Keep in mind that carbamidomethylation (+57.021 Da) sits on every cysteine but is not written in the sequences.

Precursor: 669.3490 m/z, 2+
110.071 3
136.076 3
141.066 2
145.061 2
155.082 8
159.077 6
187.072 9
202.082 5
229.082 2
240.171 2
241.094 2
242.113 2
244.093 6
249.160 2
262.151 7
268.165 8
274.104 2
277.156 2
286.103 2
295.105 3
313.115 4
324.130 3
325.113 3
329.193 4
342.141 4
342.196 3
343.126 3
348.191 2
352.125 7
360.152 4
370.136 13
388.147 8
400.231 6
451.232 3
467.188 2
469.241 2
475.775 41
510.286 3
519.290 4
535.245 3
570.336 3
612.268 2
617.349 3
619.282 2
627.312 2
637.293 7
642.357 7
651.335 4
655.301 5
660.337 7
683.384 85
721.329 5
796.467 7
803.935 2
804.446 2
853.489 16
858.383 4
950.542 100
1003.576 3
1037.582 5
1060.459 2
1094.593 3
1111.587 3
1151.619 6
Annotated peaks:
| m/z | ion |
|---|---|
| 329.193 | y(3) |
| 400.231 | y(4) |
| 570.336 | y(6) |
| 683.384 | y(7) |
| 342.196 | y(7)++ |
| 796.467 | y(8) |
| 853.489 | y(9) |
| 950.542 | y(10) |
| 475.775 | y(10)++ |
| 1037.582 | y(11) |
| 519.290 | y(11)++ |
| 1094.593 | y(12) |
| 1151.619 | y(13) |
| 187.072 | b(2) |
| 244.093 | b(3) |
| 388.147 | b(5) |
| 655.301 | b(8) |
| 510.286 | y(11)-H2O++ |
| 370.136 | b(5)-H2O |
| 467.188 | b(6)-H2O |
| 637.293 | b(8)-H2O |
| 159.077 | a(2) |
| 360.152 | a(5) |
| 627.312 | a(8) |
| 660.337 | parent-H2O++ |
| 145.061 | internal GS |
| 155.082 | internal PG |
| 202.082 | internal GGS |
| 242.113 | internal GSP |
| 268.165 | internal PGL |
Top candidate: GEGGSPGLP[Oxidation]GIAGPR
Reliability: 0.90
Modified residues: oxidation on P9
Monoisotopic mass: 1336.6735 Da
Source protein: Collagen alpha-1(III) chain (Col3a1, P08121)
Position in protein: 779-793
Taxon: Mus musculus
Precursor neutral mass: 1336.683 Da
Residues the ladder does not order: G1-E2, G10-I11, G13-R15

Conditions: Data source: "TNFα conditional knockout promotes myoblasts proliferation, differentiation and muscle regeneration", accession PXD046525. Taxon: Mus musculus. Experimental condition: material: primary myoblasts; genotype: floxed control (Tnf flox); time: 2 days differentiation; extract: nuclear protein fraction. Enzyme used for proteolysis: trypsin. Tandem mass spectra were obtained on Orbitrap Exploris 480 by means of HCD fragmentation.